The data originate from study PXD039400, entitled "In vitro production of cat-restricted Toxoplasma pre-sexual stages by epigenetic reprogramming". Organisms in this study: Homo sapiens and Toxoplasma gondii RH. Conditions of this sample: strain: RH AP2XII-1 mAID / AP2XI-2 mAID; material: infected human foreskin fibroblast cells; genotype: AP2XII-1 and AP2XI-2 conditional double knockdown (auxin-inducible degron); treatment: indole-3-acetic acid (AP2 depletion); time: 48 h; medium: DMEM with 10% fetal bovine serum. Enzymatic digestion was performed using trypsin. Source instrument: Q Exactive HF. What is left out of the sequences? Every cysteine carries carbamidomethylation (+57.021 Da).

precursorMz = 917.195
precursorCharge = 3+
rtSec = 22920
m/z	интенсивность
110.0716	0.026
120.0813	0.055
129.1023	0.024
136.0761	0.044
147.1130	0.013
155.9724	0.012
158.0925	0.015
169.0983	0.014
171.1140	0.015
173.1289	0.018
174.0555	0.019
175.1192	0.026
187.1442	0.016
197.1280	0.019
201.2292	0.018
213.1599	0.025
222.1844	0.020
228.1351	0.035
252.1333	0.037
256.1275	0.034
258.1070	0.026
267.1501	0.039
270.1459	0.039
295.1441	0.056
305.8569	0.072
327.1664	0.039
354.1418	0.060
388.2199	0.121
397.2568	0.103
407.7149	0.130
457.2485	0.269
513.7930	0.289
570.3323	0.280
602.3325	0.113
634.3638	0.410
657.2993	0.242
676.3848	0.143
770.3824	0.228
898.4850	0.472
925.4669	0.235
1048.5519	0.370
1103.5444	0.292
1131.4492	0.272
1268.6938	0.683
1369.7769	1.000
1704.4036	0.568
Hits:
  DTHLPLHVLLQLPATLASAGVAVVEGK (probable)
Modifications: none
Monoisotopic mass: 2748.5538 Da
Share of listed intensity explained: 40%
Organism: Toxoplasma gondii
Peak labels:
| m/z | ion |
|---|---|
| 110.0716 | immonium H |
| 129.1023 | y1-H2O |
| 147.1130 | y1 |
| 169.0983 | int. PA |
| 171.1140 | int. VA |
| 213.1599 | int. VL |
| 228.1351 | int. AGV |
| 252.1333 | int. PAT-H2O |
| 270.1459 | int. PAT |
| 354.1418 | b3 |
| 407.7149 | b7 2+ |
| 457.2485 | b8 2+ |
| 513.7930 | b9 2+ |
| 570.3323 | b10 2+ |
| 634.3638 | b11 2+ |
| 676.3848 | y15-H2O 2+ |
| 1369.7769 | y15 |